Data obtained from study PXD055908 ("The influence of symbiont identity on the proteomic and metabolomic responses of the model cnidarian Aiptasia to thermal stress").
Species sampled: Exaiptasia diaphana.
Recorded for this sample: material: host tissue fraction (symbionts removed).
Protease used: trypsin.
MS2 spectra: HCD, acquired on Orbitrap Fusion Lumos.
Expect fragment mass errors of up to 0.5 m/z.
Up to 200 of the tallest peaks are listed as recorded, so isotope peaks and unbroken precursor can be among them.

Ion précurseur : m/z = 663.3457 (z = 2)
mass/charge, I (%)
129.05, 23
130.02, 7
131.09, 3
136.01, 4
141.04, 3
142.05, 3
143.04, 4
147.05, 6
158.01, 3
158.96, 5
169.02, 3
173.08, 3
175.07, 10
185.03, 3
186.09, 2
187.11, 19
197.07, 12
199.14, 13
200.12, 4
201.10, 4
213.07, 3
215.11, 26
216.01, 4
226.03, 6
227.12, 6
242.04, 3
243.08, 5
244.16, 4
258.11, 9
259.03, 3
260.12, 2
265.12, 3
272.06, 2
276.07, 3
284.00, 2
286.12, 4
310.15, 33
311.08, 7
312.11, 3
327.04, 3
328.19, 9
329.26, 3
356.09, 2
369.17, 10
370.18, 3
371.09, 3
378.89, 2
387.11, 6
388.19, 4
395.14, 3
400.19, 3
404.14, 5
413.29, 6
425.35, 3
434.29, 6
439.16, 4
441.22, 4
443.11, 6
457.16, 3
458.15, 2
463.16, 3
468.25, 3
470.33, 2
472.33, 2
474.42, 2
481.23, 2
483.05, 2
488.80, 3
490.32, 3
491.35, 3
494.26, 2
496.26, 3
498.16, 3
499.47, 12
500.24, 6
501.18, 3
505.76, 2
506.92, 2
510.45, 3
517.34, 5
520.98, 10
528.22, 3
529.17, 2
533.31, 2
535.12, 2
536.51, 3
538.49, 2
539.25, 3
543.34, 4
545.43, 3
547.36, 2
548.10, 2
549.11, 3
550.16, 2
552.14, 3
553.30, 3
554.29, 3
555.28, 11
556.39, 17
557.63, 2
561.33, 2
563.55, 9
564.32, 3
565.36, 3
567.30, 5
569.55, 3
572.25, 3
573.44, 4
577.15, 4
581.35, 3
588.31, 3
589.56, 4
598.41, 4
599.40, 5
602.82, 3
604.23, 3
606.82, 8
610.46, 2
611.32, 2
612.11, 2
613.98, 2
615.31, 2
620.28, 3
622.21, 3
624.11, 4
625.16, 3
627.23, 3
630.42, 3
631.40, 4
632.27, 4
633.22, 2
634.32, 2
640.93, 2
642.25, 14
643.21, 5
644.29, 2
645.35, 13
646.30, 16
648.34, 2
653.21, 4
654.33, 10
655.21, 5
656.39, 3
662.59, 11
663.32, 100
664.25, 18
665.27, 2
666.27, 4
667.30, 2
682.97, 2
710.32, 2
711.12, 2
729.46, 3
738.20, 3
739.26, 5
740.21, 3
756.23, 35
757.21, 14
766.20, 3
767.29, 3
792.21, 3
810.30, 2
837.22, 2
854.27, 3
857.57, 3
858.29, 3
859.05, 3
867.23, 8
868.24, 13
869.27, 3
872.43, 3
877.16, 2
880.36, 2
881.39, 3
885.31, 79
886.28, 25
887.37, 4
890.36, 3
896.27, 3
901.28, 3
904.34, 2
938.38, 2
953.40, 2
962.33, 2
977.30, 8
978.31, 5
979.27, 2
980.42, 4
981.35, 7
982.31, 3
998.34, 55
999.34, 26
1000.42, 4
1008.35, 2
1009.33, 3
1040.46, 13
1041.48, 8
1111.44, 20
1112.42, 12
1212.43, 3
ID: LTIIENSGEGHR 99%
Mods: none | Elemental formula: C55H92N18O20 | Calculated monoisotopic mass: 1324.6735 Da | Intensity explained: 41% | Backbone bonds with an ion: 10 of 11 | Measured neutral mass: 1324.677 Da | Stretches of unproven order: G10-H11
Annotation:
mz,ion
175.07,y(1) +R
369.17,y(3) +GH
498.16,y(4) +E
555.28,y(5) +G
642.25,y(6) +S
756.23,y(7) +N
885.31,y(8) +E
443.11,y(8)^2
998.34,y(9) +I
1111.44,y(10) +I
556.39,y(10)^2
606.82,y(11)^2 +T
215.11,b(2) +LT
328.19,b(3) +I
441.22,b(4) +I
867.23,y(8)-H2O
868.24,y(8)-NH3
434.29,y(8)-H2O^2
980.42,y(9)-H2O
981.35,y(9)-NH3
197.07,b(2)-H2O
310.15,b(3)-H2O
187.11,a(2)
413.29,a(4)
654.33,prec-H2O^2
370.18,y(3) isotope
643.21,y(6) isotope
757.21,y(7) isotope
869.27,y(8)-NH3 isotope
886.28,y(8) isotope
982.31,y(9)-NH3 isotope
999.34,y(9) isotope
1112.42,y(10) isotope